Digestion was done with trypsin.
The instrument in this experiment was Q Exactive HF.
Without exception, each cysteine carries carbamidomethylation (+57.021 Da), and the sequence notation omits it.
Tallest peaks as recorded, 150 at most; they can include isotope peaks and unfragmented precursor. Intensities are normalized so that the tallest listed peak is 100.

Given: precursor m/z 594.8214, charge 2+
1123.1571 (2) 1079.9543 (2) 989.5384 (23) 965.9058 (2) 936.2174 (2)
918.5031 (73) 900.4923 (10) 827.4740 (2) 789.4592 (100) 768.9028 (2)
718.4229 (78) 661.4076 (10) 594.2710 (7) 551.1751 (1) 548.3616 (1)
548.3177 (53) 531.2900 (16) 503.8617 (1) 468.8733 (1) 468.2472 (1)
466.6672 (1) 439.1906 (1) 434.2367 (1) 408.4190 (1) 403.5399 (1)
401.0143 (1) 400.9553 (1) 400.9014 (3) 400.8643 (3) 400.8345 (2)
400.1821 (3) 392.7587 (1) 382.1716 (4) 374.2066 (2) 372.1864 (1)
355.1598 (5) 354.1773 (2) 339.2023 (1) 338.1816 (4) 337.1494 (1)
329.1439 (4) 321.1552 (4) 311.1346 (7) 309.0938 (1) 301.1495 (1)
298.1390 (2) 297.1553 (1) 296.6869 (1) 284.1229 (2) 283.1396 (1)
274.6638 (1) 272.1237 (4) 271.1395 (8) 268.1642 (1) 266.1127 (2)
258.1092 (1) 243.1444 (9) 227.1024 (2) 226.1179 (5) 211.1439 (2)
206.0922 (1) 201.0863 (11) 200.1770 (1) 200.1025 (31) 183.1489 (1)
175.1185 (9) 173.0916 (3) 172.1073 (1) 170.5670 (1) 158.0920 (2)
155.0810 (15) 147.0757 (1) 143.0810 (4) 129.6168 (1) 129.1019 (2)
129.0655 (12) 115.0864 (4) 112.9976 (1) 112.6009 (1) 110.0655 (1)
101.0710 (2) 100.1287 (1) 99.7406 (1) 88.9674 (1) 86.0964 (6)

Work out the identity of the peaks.
y7 = 789.4592 | y6 = 718.4229 | y8 = 918.5031 | y4 = 548.3177 | b3 = 200.1025 | y9 = 989.5384 | y4-NH3 = 531.2900 | b2 = 129.0655 | int AE = 201.0863 | y5 = 661.4076 | y8-H2O = 900.4923 | y1 = 175.1185 | a4 = 243.1444 | b4 = 271.1395 | imm(L/I) = 86.0964 | int AAE = 272.1237 | int AA = 143.0810 | y2 = 338.1816 | y2-NH3 = 321.1552 | b5-H2O = 382.1716 | int AA-CO = 115.0864 | int GAAE = 329.1439 | b5 = 400.1821 | int AE-CO = 173.0916 | int LP = 211.1439 | a2 = 101.0710 | int PLY = 374.2066 | y1-NH3 = 158.0920 | int LP-CO = 183.1489 | int GLP = 268.1642 | int AGLP = 339.2023 | y3-NH3 = 434.2367 | int EAG = 258.1092 | a5 = 372.1864 | a3 = 172.1073

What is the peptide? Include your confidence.
AGAAEAGLPLYR (confidence 99%)

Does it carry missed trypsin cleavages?
None.

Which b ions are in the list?
b2, b3, b4 and b5.

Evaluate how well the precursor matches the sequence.
Referenced to the computed m/z of 594.8222, the error is -1.4 ppm.